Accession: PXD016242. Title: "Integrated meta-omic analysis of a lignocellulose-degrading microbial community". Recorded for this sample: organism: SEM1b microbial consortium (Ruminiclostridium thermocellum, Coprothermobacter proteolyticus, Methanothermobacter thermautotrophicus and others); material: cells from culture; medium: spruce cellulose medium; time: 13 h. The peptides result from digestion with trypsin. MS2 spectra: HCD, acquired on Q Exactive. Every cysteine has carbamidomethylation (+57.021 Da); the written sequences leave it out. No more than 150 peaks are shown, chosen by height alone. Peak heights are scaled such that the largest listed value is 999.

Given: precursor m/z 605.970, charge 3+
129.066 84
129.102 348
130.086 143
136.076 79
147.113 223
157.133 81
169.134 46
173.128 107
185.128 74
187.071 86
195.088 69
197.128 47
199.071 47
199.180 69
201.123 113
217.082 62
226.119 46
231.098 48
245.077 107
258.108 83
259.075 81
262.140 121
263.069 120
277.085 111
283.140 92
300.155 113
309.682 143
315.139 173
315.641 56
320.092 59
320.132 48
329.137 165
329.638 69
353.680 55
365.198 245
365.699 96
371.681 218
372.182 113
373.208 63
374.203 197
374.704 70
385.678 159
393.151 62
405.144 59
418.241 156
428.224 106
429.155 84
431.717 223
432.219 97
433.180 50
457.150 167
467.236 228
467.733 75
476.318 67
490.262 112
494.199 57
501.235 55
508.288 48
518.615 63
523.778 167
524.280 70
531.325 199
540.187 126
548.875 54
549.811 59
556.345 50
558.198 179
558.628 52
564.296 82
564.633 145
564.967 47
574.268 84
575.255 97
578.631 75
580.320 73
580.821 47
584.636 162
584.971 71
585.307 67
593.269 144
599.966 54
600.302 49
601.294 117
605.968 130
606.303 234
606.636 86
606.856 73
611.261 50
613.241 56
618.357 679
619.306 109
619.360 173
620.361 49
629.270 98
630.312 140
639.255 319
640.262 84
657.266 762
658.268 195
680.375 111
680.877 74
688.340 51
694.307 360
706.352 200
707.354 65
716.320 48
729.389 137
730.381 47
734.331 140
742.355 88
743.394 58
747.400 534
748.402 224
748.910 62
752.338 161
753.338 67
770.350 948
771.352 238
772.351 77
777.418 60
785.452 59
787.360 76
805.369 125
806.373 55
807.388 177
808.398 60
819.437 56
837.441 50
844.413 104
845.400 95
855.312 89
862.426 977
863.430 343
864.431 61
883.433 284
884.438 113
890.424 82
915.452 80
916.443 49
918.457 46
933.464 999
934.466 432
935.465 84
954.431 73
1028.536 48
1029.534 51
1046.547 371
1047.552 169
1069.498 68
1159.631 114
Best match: M[Oxidation]N[Deamidated]GHTVILADESLRDK (confident)
Theoretical neutral mass: 1814.8833 Da; Bonds covered: 14 of 15; Observed mass: 1814.888 Da; Order not fixed by the main ion series: M1-N2
Ions assigned:
y1-H2O: 129.102
y1-NH3: 130.086
y1: 147.113
LA-CO internal: 157.133
TV-CO internal: 173.128
LA internal: 185.128
AD internal: 187.071
GH internal: 195.088
b2-CH4SO: 199.071
TV internal: 201.123
ES internal: 217.082
DE internal: 245.077
y2: 262.140
b2: 263.069
LAD internal: 300.155
y5 2+: 309.682
b3: 320.092
b6-H2O 2+: 320.132
b6 2+: 329.137
b6 2+ iso1: 329.638
y6-H2O 2+: 365.198
y6-H2O 2+ iso1: 365.699
y6 2+: 374.203
y6 2+ iso1: 374.704
b7 2+: 385.678
b4-CH4SO: 393.151
y3: 418.241
a4: 429.155
y7 2+: 431.717
y7 2+ iso1: 432.219
b4: 457.150
y8 2+: 467.236
y8 2+ iso1: 467.733
b5-CH4SO: 494.199
y14 3+: 518.615
y9 2+: 523.778
y9 2+ iso1: 524.280
y4: 531.325
b5-H2O: 540.187
b5: 558.198
y10 2+: 580.320
y10 2+ iso1: 580.821
parent-CH4SO 3+: 584.636
parent-CH4SO 3+ iso1: 584.971
parent-CH4SO 3+ iso2: 585.307
b6-CH4SO: 593.269
parent-H2O 3+: 599.966
parent-H2O 3+ iso1: 600.302
parent 3+: 605.968
parent 3+ iso1: 606.303
parent 3+ iso2: 606.636
y5: 618.357
y5 iso1: 619.360
y5 iso2: 620.361
a6: 629.270
b6-H2O: 639.255
b6-H2O iso1: 640.262
b6: 657.266
b6 iso1: 658.268
y12 2+: 680.375
y12 2+ iso1: 680.877
b7-CH4SO: 706.352
b7-CH4SO iso1: 707.354
y6-H2O: 729.389
a7: 742.355
y6: 747.400
y6 iso1: 748.402
b7-H2O: 752.338
b7-H2O iso1: 753.338
b7: 770.350
b7 iso1: 771.352
b7 iso2: 772.351
y14 2+: 777.418
b8-CH4SO: 819.437
y7-H2O: 844.413
y7-NH3: 845.400
y7: 862.426
y7 iso1: 863.430
y7 iso2: 864.431
b8: 883.433
b8 iso1: 884.438
y8-H2O: 915.452
y8-NH3: 916.443
y8: 933.464
y8 iso1: 934.466
y8 iso2: 935.465
y9-H2O: 1028.536
y9-H2O iso1: 1029.534
y9: 1046.547
y9 iso1: 1047.552
b10: 1069.498
y10: 1159.631